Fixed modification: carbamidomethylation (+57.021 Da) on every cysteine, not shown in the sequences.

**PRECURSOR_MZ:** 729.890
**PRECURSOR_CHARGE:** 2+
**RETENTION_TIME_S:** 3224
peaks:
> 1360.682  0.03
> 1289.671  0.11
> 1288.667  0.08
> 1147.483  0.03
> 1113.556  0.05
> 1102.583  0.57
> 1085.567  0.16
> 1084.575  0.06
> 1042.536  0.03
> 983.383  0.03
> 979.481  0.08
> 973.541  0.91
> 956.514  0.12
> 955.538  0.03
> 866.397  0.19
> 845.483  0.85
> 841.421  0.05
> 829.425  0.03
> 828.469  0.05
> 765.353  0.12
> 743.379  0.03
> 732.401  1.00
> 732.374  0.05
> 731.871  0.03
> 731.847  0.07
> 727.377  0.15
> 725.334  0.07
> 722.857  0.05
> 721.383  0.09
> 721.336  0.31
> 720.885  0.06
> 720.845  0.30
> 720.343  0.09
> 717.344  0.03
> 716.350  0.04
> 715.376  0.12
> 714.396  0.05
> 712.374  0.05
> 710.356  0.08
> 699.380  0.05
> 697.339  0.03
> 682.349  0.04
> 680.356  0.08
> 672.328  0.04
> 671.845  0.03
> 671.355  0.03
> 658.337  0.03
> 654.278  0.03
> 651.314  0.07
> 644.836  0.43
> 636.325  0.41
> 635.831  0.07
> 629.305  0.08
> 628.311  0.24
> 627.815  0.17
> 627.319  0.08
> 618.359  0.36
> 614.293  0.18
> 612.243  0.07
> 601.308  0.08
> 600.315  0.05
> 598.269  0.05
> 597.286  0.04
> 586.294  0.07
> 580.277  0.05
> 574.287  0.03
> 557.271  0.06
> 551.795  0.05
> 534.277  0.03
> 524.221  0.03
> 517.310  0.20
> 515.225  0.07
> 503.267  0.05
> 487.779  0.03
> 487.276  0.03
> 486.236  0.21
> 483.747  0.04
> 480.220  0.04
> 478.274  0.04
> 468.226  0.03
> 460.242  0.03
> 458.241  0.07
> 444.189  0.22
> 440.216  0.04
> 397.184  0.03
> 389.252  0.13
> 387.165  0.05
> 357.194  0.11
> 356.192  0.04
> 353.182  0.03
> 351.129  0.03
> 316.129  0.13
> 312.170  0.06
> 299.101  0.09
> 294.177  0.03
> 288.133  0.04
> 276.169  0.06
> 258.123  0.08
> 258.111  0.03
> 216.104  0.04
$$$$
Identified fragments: 732.401 y6 | 973.541 y8 | 845.483 y7 | 1102.583 y9 | 644.836 y10++ | 636.325 y10-NH3++ | 618.359 y5 | 444.189 int. WEQ | 486.236 b4 | 517.310 y4 | 614.293 b5 | 1085.567 y9-NH3 | 727.377 b6 | 316.129 int. WE | 389.252 y3 | 715.376 y6-NH3 | 956.514 y8-NH3 | 357.194 b3 | 1289.671 y10 M+1 | 721.383 parent-NH3++ | 710.356 b6-NH3 | 258.123 int. AW | 1288.667 y10 | 680.356 y11++ | 635.831 y10-H2O++ | 515.225 int. AWEQ | 458.241 a4 | 276.169 y2 | 1084.575 y9-H2O | 720.885 parent-H2O++ | 557.271 int. WEQL | 387.165 int. AWE | 699.380 a6 | 714.396 y6-H2O | 841.421 b7 | 828.469 y7-NH3 | 551.795 y9++ | 288.133 int. WE-CO | 478.274 y8-H2O++ | 356.192 int. QLN | 955.538 y8-H2O | 671.845 y11-NH3++ | 487.779 y8++ M+1 | 468.226 b4-H2O | 487.276 y8++ | 258.111 int. EQ | 671.355 y11-H2O++
Hits:
* VAWEQLNTQLTR | very strong
Modifications: none | Calculated monoisotopic mass: 1457.7627 Da | Share of listed intensity explained: 69% | Bond coverage: 10 of 11 | Precursor neutral mass: 1457.765 Da

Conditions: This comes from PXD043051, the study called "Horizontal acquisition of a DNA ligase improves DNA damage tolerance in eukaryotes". The sample was taken from Adineta vaga. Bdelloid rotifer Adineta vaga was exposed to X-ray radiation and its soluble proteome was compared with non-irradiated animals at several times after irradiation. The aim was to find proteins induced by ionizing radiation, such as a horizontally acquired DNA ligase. Conditions of this sample: material: whole animal soluble protein extract. The proteins underwent trypsin digestion. Spectra from timsTOF Pro.